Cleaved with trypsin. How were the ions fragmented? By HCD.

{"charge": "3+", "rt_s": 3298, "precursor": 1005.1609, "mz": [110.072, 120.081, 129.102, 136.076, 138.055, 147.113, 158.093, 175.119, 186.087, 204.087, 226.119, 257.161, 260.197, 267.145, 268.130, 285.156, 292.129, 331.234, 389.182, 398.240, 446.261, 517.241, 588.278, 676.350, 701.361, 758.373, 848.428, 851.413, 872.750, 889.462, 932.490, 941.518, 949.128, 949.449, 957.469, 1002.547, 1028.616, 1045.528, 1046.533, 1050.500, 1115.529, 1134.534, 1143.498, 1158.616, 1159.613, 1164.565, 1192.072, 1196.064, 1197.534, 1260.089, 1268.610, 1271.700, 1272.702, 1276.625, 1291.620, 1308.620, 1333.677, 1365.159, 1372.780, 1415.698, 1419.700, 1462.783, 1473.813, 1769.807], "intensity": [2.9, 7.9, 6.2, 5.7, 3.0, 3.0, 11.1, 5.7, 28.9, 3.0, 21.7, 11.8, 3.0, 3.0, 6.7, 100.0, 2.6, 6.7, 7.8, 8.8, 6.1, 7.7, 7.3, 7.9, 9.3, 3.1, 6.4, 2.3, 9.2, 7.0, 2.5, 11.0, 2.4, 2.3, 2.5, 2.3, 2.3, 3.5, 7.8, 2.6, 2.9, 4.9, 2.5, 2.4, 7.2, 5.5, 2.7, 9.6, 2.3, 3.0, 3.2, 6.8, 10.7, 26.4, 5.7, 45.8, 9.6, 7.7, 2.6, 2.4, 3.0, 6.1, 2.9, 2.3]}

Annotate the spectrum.
147.113,y1
260.197,y2
331.234,y3
446.261,y4
676.350,y6
889.462,y8
1002.547,y9
1291.620,y11
1050.500,y18^2+
1196.064,y20^2+
1260.089,y21^2+
1308.620,y22^2+
1365.159,y23^2+
186.087,b2
285.156,b3
398.240,b4
129.102,y1-18
701.361,y12-18^2+
1276.625,y22-64^2+
267.145,b3-18
268.130,b3-17
158.093,a2
257.161,a3
226.119,internal PQ
292.129,internal QY
389.182,internal PQY
517.241,internal PQYQ
588.278,internal PQYQA
120.081,immonium F
136.076,immonium Y

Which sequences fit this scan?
{"NAVIPQYQALFSM[Oxidation]DKC[Carbamidomethyl]ELNVTEDALK": 0.99}